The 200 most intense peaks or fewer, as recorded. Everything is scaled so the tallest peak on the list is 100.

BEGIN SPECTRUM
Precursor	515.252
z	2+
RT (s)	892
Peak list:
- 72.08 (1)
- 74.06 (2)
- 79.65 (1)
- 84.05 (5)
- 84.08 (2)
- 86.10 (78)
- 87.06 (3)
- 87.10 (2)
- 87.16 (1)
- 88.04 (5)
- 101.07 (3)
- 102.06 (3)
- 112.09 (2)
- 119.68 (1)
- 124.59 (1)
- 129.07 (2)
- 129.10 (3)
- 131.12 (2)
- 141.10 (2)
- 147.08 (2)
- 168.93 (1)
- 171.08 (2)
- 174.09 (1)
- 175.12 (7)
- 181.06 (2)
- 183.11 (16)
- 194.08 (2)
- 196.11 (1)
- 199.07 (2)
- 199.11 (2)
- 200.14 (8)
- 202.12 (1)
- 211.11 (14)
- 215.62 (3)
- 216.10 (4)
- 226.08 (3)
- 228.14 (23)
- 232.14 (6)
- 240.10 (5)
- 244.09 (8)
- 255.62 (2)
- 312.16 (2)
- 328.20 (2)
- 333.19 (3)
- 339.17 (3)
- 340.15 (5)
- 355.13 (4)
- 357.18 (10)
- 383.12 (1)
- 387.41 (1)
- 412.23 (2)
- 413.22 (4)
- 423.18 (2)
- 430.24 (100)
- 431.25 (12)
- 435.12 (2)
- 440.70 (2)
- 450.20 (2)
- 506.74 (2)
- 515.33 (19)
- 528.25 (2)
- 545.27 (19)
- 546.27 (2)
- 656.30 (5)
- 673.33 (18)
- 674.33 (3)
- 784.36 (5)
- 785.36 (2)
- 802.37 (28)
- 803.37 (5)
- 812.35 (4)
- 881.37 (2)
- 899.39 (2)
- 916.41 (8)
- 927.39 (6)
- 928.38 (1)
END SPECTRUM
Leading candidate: LNEQDPTGR
How sure: 99%
Competing matches: none close
Formula: C41H68N14O17; Theoretical neutral mass: 1028.4887 Da; Matched intensity: 80%; Bond coverage: 8 of 8; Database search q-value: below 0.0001; Organism: Gibberella zeae; Measured neutral mass: 1028.489 Da; Residues the ladder does not order: none
Explained peaks: 175.12 y1, 232.14 y2, 333.19 y3, 430.24 y4, 215.62 y4^2+, 545.27 y5, 673.33 y6, 802.37 y7, 916.41 y8, 228.14 b2, 357.18 b3, 412.23 y4-18, 413.22 y4-17, 656.30 y6-17, 784.36 y7-18, 899.39 y8-17, 450.20 y8-17^2+, 211.11 b2-17, 339.17 b3-18, 340.15 b3-17, 200.14 a2, 506.74 precursor-17^2+, 199.11 internal PT, 216.10 internal NE-28, 226.08 internal NE-18, 244.09 internal NE, 74.06 Imm-T, 84.05 Imm-E-18, 86.10 Imm-L/I, 87.06 Imm-N, 88.04 Imm-D, 101.07 Imm-Q, 102.06 Imm-E, 112.09 Imm-R-17, 87.10 Imm-L/I 13C, 431.25 y4 13C, 546.27 y5 13C, 674.33 y6 13C, 785.36 y7-18 13C, 803.37 y7 13C

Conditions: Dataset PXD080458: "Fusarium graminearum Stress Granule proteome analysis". The analysed material came from Fusarium graminearum. The sample: extract: stress granule-enriched fraction. Protease used: trypsin. MS/MS acquired on Q Exactive.